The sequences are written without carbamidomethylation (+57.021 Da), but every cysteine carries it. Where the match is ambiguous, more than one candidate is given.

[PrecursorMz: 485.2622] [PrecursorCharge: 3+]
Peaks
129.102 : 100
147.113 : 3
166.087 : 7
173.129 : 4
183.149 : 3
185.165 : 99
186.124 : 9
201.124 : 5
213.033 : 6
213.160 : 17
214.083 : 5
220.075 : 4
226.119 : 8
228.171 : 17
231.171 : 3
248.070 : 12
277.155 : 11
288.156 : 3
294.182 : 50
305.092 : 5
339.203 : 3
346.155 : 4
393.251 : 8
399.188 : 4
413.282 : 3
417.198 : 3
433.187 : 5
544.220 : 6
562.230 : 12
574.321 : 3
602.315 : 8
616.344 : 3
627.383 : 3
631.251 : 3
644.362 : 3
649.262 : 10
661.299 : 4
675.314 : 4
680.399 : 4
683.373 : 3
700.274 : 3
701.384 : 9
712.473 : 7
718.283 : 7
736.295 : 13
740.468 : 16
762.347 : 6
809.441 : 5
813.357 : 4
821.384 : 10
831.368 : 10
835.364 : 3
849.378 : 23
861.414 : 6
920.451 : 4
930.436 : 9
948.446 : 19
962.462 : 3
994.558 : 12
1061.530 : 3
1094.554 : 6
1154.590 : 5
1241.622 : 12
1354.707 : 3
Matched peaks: 166.09 -> y1 | 173.13 -> internal-IS-CO | 185.17 -> a2 | 186.12 -> internal-GK | 201.12 -> internal-IS | 213.16 -> b2 | 220.08 -> internal-SC-CO | 228.17 -> internal-VK | 248.07 -> internal-SC | 277.16 -> y2-NH3 | 288.16 -> internal-SSI | 294.18 -> y2 | 305.09 -> internal-SCG | 346.16 -> internal-CGK | 393.25 -> y3 | 417.20 -> internal-ESSI | 433.19 -> internal-SCGK | 680.40 -> y6 | 809.44 -> y7 | 861.41 -> b8 | 920.45 -> a9 | 930.44 -> b9-H2O | 948.45 -> b9 | 994.56 -> y9 | 1061.53 -> b10 | 1154.59 -> y10 | 1241.62 -> y11 | 1354.71 -> y12
Best hit: VISCGKESSIVKF, probability 0.99
Mods: only the fixed ones
Theoretical neutral mass: 1452.7647 Da
Source protein: WD_REPEATS_REGION domain-containing protein (CELE_T02H6.1, A9D0C6)

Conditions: organism=Caenorhabditis elegans. Sample conditions: strain: syp-4::ha(ie29); gfp::cosa-1(meIs8); genotype: HA-tagged SYP-4, GFP-tagged COSA-1; material: meiotic nuclei from germline; time: young adult (48 hours after L1); medium: peptone-enriched nematode growth medium with E. coli OP50; treatment: bait: anti-HA antibody (SYP-4::HA); extract: anti-HA immunoprecipitation, in-gel digestion. Digestion was done with chymotrypsin.